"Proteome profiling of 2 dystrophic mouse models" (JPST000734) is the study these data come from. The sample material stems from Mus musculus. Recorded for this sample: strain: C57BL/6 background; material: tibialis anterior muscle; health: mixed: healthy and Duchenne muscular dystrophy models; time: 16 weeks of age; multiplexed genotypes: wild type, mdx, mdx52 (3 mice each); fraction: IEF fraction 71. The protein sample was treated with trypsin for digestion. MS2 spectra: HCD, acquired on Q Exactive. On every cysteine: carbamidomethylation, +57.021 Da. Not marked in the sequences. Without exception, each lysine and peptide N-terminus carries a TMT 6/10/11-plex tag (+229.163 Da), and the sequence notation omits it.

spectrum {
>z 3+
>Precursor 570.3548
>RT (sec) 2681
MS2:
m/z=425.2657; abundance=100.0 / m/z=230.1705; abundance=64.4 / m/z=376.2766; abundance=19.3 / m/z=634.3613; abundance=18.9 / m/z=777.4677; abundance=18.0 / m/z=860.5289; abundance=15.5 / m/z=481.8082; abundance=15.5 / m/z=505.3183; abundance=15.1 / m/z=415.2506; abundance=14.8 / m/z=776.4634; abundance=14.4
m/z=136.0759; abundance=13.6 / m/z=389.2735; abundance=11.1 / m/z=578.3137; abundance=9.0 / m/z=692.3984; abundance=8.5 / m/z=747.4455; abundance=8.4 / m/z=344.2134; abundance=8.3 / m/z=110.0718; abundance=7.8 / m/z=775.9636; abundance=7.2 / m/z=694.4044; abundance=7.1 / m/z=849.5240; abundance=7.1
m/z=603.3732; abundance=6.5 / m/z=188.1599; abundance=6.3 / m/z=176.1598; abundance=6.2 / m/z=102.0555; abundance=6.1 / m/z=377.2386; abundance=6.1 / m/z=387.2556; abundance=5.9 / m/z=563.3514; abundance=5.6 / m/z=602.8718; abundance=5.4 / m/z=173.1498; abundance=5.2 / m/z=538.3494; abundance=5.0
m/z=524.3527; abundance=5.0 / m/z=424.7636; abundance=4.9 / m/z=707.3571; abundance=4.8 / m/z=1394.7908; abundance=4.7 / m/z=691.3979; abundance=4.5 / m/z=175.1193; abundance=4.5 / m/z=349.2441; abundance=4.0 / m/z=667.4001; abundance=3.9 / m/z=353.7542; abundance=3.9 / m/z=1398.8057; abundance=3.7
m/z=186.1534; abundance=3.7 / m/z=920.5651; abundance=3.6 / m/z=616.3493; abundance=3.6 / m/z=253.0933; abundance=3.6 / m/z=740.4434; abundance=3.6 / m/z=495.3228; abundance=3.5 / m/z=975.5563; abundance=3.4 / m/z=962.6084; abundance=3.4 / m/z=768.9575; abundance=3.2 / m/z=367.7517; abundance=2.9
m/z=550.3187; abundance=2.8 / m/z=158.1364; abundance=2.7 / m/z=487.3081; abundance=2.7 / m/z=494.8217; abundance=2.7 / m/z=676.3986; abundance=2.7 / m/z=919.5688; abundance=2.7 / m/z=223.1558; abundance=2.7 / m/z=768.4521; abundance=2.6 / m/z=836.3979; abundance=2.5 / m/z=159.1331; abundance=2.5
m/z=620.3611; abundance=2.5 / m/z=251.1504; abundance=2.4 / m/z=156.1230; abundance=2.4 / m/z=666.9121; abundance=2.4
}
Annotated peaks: 102.0555 -> imm E | 230.1705 -> whole tag | 349.2441 -> a(1) | 367.7517 -> b(2)²⁺ | 376.2766 -> y(1) | 377.2386 -> b(1) | 425.2657 -> b(3)²⁺ | 481.8082 -> b(4)²⁺ | 487.3081 -> y(2)-H2O | 505.3183 -> y(2) | 538.3494 -> b(5)²⁺ | 602.8718 -> b(6)²⁺ | 603.3732 -> b(6)²⁺+i | 616.3493 -> y(3)-H2O | 634.3613 -> y(3) | 666.9121 -> y(7)²⁺ | 747.4455 -> y(4) | 849.5240 -> b(3) | 860.5289 -> y(5) | 962.6084 -> b(4) | 975.5563 -> y(6)
Top hit: FKDLIEEK
Chance of being right: 99%
Modifications: only the fixed ones
Elemental formula: C71[13C]12H136N13[15N]3O21
Bonds covered: 7 of 7
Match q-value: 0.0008
Protein match: 4'-phosphopantetheine phosphatase (Pank4, Q80YV4)
Protein positions: 130-137
Order taken from the database: none